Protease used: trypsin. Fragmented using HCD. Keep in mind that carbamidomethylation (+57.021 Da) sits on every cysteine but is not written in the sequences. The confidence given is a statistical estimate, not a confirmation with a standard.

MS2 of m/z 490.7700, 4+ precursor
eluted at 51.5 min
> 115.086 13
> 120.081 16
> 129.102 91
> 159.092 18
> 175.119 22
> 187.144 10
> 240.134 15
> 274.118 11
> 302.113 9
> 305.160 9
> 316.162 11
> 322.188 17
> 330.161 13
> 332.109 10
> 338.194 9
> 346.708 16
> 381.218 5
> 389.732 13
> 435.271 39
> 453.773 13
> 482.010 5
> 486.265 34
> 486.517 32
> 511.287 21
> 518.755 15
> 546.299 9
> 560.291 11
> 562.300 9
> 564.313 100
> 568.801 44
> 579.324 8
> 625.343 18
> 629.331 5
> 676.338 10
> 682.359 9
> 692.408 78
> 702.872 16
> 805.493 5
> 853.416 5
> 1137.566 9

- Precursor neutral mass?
  1959.051 Da; that is (m/z − 1.00728) times 4.

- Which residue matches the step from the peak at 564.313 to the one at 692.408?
  Gap of 128.095 observed, consistent with residue mass 128.095 for lysine (K).

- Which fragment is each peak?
  - Imm-F, 120.081
- y1, 175.119
- b2-H2O, 240.134
- y2-NH3, 305.160
- y2, 322.188
- int N[Deamidated]DT, 332.109
- y5-NH3++, 338.194
- y5++, 346.708
- y3, 435.271
- y7++, 453.773
- p-H2O++++, 486.265
- p-H2O++++ iso1, 486.517
- y8++, 511.287
- b9-H2O++, 518.755
- y4-H2O, 546.299
- y9-NH3++, 560.291
- y4, 564.313
- y9++, 568.801
- b5-H2O, 579.324
- y10++, 625.343
- y11++, 682.359
- y5, 692.408
- y6, 805.493

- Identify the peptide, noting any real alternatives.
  {"EKKPNNLN[Deamidated]DTIKELFR": "99%"}

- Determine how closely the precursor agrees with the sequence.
  m/z calculated: 490.7679. Resulting error: +4.3 ppm.

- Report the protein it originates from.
  CMP-N-acetylneuraminate-beta-galactosamide-alpha-2,3-sialyltransferase 1 (ST3GAL1, Q11201), residues 107 to 122.